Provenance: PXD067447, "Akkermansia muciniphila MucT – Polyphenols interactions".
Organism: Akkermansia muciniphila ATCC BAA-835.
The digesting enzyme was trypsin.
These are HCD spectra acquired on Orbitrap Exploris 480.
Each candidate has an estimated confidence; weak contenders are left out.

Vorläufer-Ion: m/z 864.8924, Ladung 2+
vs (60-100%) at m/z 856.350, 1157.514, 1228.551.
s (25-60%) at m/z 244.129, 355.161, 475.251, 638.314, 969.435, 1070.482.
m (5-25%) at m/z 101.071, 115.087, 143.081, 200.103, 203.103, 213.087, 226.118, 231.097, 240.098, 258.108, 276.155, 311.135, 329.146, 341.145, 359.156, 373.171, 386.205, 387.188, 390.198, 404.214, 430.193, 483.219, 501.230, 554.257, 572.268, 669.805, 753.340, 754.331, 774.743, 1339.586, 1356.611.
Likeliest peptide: AATEQASTICDYAQEK, almost certain, 99%
Elemental formula: C71H113N19O29S
Matched intensity: 97%
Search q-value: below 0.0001
Protein: DUF883 domain-containing protein (Amuc_0162, B2ULW2)
Protein's organism: Akkermansia muciniphila
Neutral mass: 1727.770 Da
Fragment matches: 101.071 -> imm Q, 115.087 -> a2, 143.081 -> b2, 200.103 -> int(QA), 203.103 -> int(TE-CO), 213.087 -> int(TE-H2O), 226.118 -> b3-H2O, 231.097 -> int(TE), 240.098 -> int(EQ-H2O), 244.129 -> b3, 258.108 -> int(EQ), 276.155 -> y2, 311.135 -> int(EQA-H2O), 329.146 -> int(EQA), 341.145 -> int(TEQ-H2O), 355.161 -> b4-H2O, 359.156 -> int(TEQ), 373.171 -> b4, 386.205 -> y3-H2O, 387.188 -> y3-NH3, 404.214 -> y3, 430.193 -> int(ATEQ), 475.251 -> y4, 483.219 -> b5-H2O, 501.230 -> b5, 554.257 -> b6-H2O, 572.268 -> b6, 638.314 -> y5, 669.805 -> y12-H2O 2+, 753.340 -> y6, 856.350 -> y7, 969.435 -> y8, 1070.482 -> y9, 1157.514 -> y10, 1228.551 -> y11, 1339.586 -> y12-NH3, 1356.611 -> y12